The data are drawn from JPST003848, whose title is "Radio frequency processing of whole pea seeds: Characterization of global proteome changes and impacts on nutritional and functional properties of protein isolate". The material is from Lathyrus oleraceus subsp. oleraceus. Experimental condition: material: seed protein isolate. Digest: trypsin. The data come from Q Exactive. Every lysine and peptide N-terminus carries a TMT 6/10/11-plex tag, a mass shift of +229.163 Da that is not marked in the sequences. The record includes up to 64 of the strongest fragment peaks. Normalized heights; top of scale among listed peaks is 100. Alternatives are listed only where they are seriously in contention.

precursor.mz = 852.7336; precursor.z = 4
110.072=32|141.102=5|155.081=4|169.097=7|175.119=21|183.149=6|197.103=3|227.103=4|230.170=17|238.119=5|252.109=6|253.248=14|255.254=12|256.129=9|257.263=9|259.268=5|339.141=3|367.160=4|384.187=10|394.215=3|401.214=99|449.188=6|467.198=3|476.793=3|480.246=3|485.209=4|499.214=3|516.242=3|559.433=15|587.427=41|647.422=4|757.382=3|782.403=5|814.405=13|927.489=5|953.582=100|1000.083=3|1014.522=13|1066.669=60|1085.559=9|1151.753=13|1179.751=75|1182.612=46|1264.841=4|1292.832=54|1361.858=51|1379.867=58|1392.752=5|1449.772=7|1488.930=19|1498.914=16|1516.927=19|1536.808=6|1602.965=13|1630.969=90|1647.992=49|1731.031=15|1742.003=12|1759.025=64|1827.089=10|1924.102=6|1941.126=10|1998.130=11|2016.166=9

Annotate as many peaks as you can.
110.072  imm. H
141.102  internal-PA-CO
155.081  internal-PG
169.097  internal-PA
175.119  y1
227.103  internal-PE
230.170  whole tag
238.119  internal-PAS-H2O
252.109  internal-HN
256.129  internal-PAS
339.141  internal-SHN
367.160  internal-PGPD
384.187  y3-NH3
401.214  y3
467.198  internal-SHNQ
480.246  internal-PGPDI
499.214  y4-NH3
516.242  y4
559.433  a1
587.427  b1
757.382  y6
814.405  y7
927.489  y8
953.582  b5
1014.522  y9
1066.669  b6
1085.559  y10
1151.753  a7
1179.751  b7
1182.612  y11
1264.841  a8
1292.832  b8
1361.858  b9-H2O
1379.867  b9
1392.752  y13
1449.772  y14
1488.930  a10
1498.914  b10-H2O
1516.927  b10
1536.808  y15
1602.965  a11
1630.969  b11
1731.031  a12
1742.003  b12-NH3
1759.025  b12
1941.126  b14-H2O
2016.166  b15

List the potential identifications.
KPGPDIILSHNQLSGPIPASLGQIDPER (99%)

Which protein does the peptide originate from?
Leucine-rich repeat-containing N-terminal plant-type domain-containing protein (KIW84_032388, A0A9D5AYM3, Pisum sativum), residues 218 to 245 (shared; other genes: 2).

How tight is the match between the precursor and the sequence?
Calculation gives m/z 852.7317, hence an error of +2.2 ppm.